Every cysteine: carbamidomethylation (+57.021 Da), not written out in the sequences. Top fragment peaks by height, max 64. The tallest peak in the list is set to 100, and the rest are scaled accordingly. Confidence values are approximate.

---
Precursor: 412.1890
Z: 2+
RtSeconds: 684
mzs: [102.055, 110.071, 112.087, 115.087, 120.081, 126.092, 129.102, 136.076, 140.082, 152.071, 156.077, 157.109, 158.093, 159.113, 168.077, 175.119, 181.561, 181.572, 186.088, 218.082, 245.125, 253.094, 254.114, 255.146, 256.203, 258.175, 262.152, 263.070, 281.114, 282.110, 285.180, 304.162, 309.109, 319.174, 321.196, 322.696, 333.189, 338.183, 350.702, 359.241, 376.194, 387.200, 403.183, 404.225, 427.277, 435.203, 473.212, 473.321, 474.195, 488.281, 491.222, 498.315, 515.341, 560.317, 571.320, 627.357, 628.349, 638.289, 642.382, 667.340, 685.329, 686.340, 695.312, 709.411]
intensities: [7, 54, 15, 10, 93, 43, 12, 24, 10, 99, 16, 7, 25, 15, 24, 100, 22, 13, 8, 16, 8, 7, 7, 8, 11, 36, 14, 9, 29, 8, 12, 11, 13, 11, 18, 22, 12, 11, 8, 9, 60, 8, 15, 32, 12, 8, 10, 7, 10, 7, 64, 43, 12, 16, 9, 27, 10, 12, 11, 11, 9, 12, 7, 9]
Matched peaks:
| m/z | ion |
|---|---|
| 175.119 | y1+ |
| 120.081 | immonium F |
| 491.222 | y5+ |
| 376.194 | y4+ |
| 158.093 | a2+ |
| 168.077 | b2-H2O+ |
| 112.087 | immonium R-NH3 |
| 403.183 | prec-H2O++ |
| 262.152 | y2+ |
| 638.289 | y6+ |
| 319.174 | y3+ |
| 473.212 | y5-H2O+ |
| 474.195 | y5-NH3+ |
| 245.125 | y2-NH3+ |
| 186.088 | b2+ |
| 157.109 | y1-H2O+ |
| 695.312 | y7+ |
Best hit: QGFN[Deamidated]GGSR, firm
PTMs: deamidation on N4
Chemical formula: C33H50N12O13
Bond coverage: 7 of 7
Source protein: Uncharacterized protein YNL208W (YNL208W, P40159)
Species: Saccharomyces cerevisiae

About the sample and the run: Sample origin: Saccharomyces cerevisiae. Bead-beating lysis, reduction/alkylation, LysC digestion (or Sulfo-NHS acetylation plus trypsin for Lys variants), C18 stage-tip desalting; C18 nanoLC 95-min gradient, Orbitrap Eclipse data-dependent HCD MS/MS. Experimental condition: material: cells; medium: medium lacking leucine and uracil. Proteolysis: trypsin. Fragmentation: HCD; instrument: Orbitrap Eclipse.